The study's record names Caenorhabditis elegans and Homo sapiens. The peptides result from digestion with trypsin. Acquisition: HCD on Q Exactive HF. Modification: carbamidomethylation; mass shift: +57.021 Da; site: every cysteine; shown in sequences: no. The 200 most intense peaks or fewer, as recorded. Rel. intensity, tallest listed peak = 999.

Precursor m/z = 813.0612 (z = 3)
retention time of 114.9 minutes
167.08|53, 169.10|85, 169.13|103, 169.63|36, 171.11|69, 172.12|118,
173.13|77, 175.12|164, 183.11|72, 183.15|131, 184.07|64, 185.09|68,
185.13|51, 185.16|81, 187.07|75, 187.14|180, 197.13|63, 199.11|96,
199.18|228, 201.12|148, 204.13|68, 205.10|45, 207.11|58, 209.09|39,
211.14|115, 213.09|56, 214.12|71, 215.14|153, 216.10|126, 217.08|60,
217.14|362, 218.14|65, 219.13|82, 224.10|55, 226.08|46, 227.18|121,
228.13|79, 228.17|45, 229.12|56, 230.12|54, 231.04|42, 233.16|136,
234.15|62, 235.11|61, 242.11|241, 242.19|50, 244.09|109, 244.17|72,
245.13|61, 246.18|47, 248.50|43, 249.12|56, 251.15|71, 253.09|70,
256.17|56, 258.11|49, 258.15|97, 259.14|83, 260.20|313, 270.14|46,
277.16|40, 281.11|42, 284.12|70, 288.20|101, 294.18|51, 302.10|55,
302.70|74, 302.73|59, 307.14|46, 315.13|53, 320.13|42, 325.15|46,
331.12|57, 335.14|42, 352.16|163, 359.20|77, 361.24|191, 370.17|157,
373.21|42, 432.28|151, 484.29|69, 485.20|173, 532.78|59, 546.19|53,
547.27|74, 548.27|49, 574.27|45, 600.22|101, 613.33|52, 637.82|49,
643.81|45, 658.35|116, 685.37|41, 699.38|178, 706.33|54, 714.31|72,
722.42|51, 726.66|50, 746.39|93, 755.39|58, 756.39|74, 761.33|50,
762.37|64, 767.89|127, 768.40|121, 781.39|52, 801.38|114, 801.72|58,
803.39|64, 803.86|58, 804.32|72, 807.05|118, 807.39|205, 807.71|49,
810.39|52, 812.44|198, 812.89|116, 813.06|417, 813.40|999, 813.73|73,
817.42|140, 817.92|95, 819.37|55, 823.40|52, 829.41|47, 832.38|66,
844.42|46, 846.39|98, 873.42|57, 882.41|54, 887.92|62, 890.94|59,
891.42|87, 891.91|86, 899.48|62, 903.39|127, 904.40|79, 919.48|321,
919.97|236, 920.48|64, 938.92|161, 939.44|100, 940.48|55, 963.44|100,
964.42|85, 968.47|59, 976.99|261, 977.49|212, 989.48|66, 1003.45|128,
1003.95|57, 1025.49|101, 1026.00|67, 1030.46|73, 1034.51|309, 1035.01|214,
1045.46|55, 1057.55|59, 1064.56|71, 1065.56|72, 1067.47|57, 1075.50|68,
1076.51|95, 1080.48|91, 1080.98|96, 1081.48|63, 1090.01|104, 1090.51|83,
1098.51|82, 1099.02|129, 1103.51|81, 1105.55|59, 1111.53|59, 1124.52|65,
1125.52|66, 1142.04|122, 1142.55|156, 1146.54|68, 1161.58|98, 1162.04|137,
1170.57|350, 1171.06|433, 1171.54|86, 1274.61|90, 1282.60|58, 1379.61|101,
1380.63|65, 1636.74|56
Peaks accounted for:
y2 +LK	260.20
y3 +T	361.24
y4 +A	432.28
y7 +ANE	746.39
y9 +NE	989.48
y11 +ER	1274.61
y11++	637.82
y13++ +FI	767.89
y14++ +V	817.42
y16++ +GF	919.48
y17++ +D	976.99
y18++ +D	1034.51
y19++ +Q	1098.51
y20++ +S	1142.04
y21++ +G	1170.57
b3 +PGS	242.11
b4 +Q	370.17
b5 +D	485.20
b6 +D	600.22
b8 +GF	804.32
b9 +V	903.39
b15++	846.39
b17++ +AN	938.92
b18++ +E	1003.45
y2-H2O	242.19
y17-NH3++	968.47
y18-H2O++	1025.49
y19-NH3++	1090.01
y21-H2O++	1161.58
y21-NH3++	1162.04
b3-H2O	224.10
b4-H2O	352.16
b19-NH3++	1030.46
b20-H2O++	1080.48
a3	214.12
prec-H2O+++	807.05
prec-NH3+++	807.39
prec+++	813.06
int(TL-CO)	187.14
int(TL-H2O)	197.13
int(GF)	205.10
int(TL)	215.14
int(SQ)	216.10
int(QD)	244.09
int(NEA)	315.13
int(DGF)	320.13
y13++ iso1	768.40
prec+++ iso1	813.40
prec+++ iso2	813.73
y14++ iso1	817.92
b9 iso1	904.40
y17++ iso1	977.49
b18++ iso1	1003.95
y18++ iso1	1035.01
b20-H2O++ iso1	1080.98
b20-H2O++ iso2	1081.48
y19-NH3++ iso1	1090.51
y19++ iso1	1099.02
y20++ iso1	1142.55
Suggested sequence: PGSQDDGFVFIERNEANEATLK
ID confidence: 0.99
Modified residues: none
Calculated monoisotopic mass: 2436.1557 Da
Mass error: +2.5 ppm
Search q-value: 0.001
Taxon: Caenorhabditis elegans
Order not shown by the fragments: G7-F8, F10-I11, E12-R13, N14-E15, A16-N17, L21-K22